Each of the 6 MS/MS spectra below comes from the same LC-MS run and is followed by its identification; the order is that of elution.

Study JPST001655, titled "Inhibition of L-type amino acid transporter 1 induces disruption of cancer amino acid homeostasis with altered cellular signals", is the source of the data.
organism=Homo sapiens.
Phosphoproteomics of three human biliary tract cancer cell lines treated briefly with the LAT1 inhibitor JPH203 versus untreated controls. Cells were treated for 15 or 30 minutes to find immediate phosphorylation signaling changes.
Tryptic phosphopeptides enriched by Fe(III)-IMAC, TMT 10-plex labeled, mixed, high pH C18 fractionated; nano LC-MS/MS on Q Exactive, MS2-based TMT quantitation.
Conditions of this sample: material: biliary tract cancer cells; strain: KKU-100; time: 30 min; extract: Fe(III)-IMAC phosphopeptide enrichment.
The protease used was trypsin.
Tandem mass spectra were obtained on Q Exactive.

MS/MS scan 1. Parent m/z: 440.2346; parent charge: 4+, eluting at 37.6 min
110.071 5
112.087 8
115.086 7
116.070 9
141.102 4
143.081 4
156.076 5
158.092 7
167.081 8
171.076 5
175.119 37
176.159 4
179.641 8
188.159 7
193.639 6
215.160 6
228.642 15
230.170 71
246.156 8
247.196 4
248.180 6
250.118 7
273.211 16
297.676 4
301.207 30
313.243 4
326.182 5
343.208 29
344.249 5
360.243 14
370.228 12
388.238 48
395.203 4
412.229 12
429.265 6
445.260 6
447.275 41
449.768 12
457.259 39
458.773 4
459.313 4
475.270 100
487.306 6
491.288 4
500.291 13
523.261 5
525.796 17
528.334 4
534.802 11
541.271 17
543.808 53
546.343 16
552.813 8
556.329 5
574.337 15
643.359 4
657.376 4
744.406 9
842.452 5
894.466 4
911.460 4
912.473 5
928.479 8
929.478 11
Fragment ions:
175.119	y1
246.156	y2
343.208	y3
301.207	b1
388.238	b2
475.270	b3
574.337	b4
158.092	y1-17
326.182	y3-17
412.229	y4-98
541.271	y5-98
449.768	y6-98(2+)
500.291	y7-98(2+)
543.808	y8-98(2+)
370.228	b2-18
457.259	b3-18
556.329	b4-18
643.359	b5-18
744.406	b6-18
273.211	a1
360.243	a2
447.275	a3
546.343	a4
459.313	TK(+229.16) internal
487.306	K(+229.16)E internal
112.087	immonium R-17
230.170	intact tag
Possible identities: {"(+229.16)-ASSVSTK(+229.16)ES(+79.97)PAR": "very high"}

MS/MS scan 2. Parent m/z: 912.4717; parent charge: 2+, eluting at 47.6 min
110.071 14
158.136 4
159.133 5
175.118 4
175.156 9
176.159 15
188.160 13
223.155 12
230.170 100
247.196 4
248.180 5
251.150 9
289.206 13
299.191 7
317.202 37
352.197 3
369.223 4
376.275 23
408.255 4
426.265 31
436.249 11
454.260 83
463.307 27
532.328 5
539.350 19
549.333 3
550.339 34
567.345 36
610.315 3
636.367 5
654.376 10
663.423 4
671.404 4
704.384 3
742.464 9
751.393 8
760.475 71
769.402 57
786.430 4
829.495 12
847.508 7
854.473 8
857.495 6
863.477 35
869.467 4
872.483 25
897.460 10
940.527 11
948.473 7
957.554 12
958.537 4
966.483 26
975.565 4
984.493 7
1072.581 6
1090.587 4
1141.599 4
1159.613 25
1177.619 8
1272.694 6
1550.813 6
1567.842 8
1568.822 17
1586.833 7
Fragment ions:
376.275	y1
463.307	y2
550.339	y3
663.423	y4
760.475	y5
317.202	b1
454.260	b2
567.345	b3
654.376	b4
769.402	b5
897.460	b6
532.328	y3-18
742.464	y5-18
829.495	y6-98
957.554	y7-98
1072.581	y8-98
1159.613	y9-98
1272.694	y10-98
436.249	b2-18
549.333	b3-18
636.367	b4-18
751.393	b5-18
966.483	b7-98
289.206	a1
426.265	a2
539.350	a3
869.467	a6
863.477	parent-98(2+)
223.155	HI-28 internal
251.150	HI internal
110.071	immonium H
230.170	intact tag
Possible identities: {"(+229.16)-SHISDQS(+79.97)PLSSK(+229.16)": "very high"}

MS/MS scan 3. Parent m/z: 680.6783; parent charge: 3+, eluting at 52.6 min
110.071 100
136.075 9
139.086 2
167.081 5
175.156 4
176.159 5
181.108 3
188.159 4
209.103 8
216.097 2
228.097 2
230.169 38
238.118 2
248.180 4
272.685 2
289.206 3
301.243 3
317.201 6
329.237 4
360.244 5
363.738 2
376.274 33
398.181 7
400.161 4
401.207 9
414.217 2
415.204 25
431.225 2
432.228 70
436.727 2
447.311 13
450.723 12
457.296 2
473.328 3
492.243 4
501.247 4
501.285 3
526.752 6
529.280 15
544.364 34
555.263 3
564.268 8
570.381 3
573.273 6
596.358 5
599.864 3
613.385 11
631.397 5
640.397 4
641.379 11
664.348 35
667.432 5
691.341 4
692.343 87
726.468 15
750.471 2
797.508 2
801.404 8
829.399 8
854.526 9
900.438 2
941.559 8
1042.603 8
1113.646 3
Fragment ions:
376.274	y1
447.311	y2
544.364	y3
272.685	y3(2+)
317.201	b1
432.228	b2
529.280	b3
692.343	b4
829.399	b5
415.204	b5(2+)
900.438	b6
450.723	b6(2+)
501.247	b7(2+)
573.273	b9(2+)
613.385	y4-98
726.468	y5-98
363.738	y5-98(2+)
797.508	y6-98
854.526	y7-98
941.559	y8-98
1042.603	y9-98
1113.646	y10-98
414.217	b2-18
492.243	b7-18(2+)
564.268	b9-18(2+)
289.206	a1
501.285	a3
664.348	a4
801.404	a5
181.108	HA-28 internal
209.103	HA internal
216.097	SGA internal
398.181	PYH internal
110.071	immonium H
136.075	immonium Y
230.169	intact tag
Possible identities: {"(+229.16)-SDPYHATSGALS(+79.97)PAK(+229.16)": "very high"}

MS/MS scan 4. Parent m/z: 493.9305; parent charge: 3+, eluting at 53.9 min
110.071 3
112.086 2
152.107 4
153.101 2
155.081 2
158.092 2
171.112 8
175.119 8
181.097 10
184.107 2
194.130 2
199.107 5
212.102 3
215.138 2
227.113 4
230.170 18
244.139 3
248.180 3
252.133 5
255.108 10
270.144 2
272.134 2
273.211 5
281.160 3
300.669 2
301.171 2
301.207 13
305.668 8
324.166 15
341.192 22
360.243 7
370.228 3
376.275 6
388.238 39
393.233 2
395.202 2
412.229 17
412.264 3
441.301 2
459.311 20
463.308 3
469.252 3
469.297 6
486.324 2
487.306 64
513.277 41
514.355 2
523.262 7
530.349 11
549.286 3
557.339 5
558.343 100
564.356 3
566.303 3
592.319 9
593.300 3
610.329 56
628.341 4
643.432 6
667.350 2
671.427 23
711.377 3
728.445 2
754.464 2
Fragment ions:
175.119	y1
301.207	b1
388.238	b2
487.306	b3
558.343	b4
671.427	b5
158.092	y1-17
244.139	y2-98
341.192	y3-98
412.229	y4-98
513.277	y5-98
610.329	y6-98
305.668	y6-98(2+)
711.377	y7-98
370.228	b2-18
469.297	b3-18
754.464	b6-18
273.211	a1
360.243	a2
459.311	a3
530.349	a4
643.432	a5
171.112	VA internal
181.097	TP-18 internal
199.107	TP internal
215.138	LT internal
252.133	PTA-18 internal
270.144	PTA internal
112.086	immonium R-17
230.170	intact tag
Possible identities: {"(+229.16)-ASVALTPTAPS(+79.97)R": "very high"}

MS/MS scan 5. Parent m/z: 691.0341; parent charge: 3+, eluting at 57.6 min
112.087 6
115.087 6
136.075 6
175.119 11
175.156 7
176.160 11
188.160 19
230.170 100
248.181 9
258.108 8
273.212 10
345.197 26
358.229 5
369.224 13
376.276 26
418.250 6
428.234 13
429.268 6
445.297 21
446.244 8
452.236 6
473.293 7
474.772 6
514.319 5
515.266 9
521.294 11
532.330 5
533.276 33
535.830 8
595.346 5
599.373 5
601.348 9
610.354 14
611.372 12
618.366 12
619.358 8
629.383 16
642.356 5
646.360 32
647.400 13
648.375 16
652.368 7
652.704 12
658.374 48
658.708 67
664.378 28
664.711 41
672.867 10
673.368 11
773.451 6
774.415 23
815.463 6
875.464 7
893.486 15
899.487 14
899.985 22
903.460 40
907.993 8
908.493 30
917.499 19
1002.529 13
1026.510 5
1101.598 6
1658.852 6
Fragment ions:
376.276	y1
345.197	b1
446.244	b2
533.276	b3
646.360	b4
774.415	b5
903.460	b6
1002.529	b7
1101.598	b8
672.867	b10(2+)
445.297	y2-98
532.330	y3-98
629.383	y4-98
535.830	y8-98(2+)
664.378	y10-98(2+)
428.234	b2-18
515.266	b3-18
418.250	a2
618.366	a4
875.464	a6
658.374	parent-98(3+)
112.087	immonium R-17
230.170	intact tag
658.708	parent-98(3+) iso1
673.368	b10(2+) iso1
Possible identities: {"(+229.16)-DTSIQEVVSRPSS(+79.97)K(+229.16)": "high", "(+229.16)-DTSIQEVVSRPS(+79.97)SK(+229.16)": "very low"}
The doubt is over which residue is modified.

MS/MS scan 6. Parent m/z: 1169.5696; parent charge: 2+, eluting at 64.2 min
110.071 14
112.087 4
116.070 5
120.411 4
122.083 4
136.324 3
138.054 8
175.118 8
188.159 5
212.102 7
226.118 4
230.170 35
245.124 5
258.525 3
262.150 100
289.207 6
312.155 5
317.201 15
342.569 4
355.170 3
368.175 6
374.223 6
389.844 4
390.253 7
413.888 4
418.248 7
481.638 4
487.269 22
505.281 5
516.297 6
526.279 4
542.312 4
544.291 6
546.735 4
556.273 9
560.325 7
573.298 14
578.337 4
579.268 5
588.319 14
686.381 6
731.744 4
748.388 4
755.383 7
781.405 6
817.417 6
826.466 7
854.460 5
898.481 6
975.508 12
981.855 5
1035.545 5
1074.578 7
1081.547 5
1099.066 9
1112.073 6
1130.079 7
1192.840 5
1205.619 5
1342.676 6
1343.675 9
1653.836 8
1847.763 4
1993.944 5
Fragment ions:
175.118	y1
262.150	y2
573.298	y5
686.381	y6
975.508	y9
1074.578	y10
1205.619	y11
1342.676	y12
317.201	b1
418.248	b2
505.281	b3
245.124	y2-17
556.273	y5-17
487.269	b3-18
588.319	b4-98
898.481	b7-98
1035.545	b8-98
289.207	a1
390.253	a2
212.102	PN internal
312.155	PVD internal
368.175	VHM internal
579.268	PNVHM internal
110.071	immonium H
112.087	immonium R-17
230.170	intact tag
1343.675	y12 iso1
Possible identities: {"(+229.16)-STST(+79.97)PNVHMVSTTLPVDSR": "high"}